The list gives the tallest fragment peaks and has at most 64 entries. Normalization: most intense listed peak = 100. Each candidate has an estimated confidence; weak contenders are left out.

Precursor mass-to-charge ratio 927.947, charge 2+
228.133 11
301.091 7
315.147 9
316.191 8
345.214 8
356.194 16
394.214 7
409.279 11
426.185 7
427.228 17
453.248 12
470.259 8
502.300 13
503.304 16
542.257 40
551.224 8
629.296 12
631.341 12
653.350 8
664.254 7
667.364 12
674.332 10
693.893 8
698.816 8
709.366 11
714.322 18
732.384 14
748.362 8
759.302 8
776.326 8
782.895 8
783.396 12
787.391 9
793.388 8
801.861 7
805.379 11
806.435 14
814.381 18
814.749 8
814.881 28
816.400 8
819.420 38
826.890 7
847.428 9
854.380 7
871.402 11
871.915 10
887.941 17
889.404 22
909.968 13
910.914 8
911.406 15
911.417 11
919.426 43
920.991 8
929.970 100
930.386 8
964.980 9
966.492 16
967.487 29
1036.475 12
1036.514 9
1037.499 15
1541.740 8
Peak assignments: y(4) at 502.300; y(5) +E at 631.341; y(6) +T at 732.384; y(7) +S at 819.420; y(8) +F at 966.492; y(14)^2 at 814.381; y(15)^2 +N at 871.402; b(2) +LN at 228.133; b(3) +Q at 356.194; b(4) +A at 427.228; b(5) +D at 542.257; b(6) +S at 629.296; b(7) +M(+15.99) at 776.326; b(8) +I at 889.404; b(9) +F at 1036.475; y(14)-H2O^2 at 805.379; b(7)-NH3 at 759.302; p-NH3^2 at 919.426; y(14)^2 13C at 814.881
ID: LNQADSM(+15.99)IFSTENQLK
Match probability: 0.99
Modified residues: oxidation on M7; Formula: C78H127N21O29S; Intensity explained: 39%; Taxon: Phocaeicola dorei; Precursor neutral mass: 1853.879 Da; Order not shown by the fragments: N13-K16

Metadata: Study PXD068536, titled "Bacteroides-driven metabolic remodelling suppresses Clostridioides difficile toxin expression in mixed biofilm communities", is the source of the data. This sample is of Phocaeicola dorei CL02T00C15 origin. Sample conditions: strain: CL02T00C15; medium: SAB+ broth. Digested with trypsin. Source instrument: timsTOF Pro.